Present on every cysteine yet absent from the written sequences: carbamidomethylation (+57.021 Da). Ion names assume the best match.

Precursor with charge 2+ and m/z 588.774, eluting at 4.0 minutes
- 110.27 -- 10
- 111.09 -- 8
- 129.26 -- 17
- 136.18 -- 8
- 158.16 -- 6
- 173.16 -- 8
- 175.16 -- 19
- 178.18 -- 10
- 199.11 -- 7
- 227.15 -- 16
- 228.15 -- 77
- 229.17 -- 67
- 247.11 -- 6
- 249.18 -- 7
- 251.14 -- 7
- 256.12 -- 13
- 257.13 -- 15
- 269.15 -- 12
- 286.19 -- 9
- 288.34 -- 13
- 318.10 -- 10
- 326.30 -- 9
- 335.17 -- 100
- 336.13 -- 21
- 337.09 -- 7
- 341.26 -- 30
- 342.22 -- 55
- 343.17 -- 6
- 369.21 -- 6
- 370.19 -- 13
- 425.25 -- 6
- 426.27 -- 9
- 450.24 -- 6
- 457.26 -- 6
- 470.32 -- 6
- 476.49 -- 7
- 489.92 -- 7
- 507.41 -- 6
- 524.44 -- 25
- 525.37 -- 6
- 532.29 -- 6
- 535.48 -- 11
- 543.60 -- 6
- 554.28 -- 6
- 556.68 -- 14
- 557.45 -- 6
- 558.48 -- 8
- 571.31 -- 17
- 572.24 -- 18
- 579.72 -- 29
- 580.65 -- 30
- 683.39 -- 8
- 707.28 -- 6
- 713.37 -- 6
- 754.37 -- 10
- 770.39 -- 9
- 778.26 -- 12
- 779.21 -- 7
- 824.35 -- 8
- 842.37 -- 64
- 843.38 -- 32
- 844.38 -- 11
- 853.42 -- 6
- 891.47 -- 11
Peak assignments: 175.16: y1; 335.17: y2; 450.24: y3; 707.28: y5; 778.26: y6; 891.47: y7; 524.44: y8^2; 286.19: b2; 470.32: b4; 842.37: b7; 158.16: y1-NH3; 318.10: y2-NH3; 269.15: b2-NH3; 824.35: b7-H2O; 579.72: parent-H2O^2; 779.21: y6 M+1; 843.38: b7 M+1
Interpretation: ERIAQEDCR (99%)
Calculated monoisotopic mass: 1175.5353 Da; Intensity explained: 36%; Bond coverage: 7 of 8; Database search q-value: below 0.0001; From protein: Adenylate kinase (adk, P69442); Neutral mass: 1175.533 Da

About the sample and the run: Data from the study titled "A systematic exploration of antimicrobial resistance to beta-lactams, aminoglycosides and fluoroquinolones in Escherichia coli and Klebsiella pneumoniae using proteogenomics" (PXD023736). Sample source (organism): Escherichia coli. Conditions of this sample: material: cell pellet; medium: Mueller-Hinton II broth; time: overnight culture. The proteins underwent trypsin digestion. Acquired on Orbitrap Fusion Lumos with HCD. Fragments were measured at unit resolution, so match them within 0.5 m/z.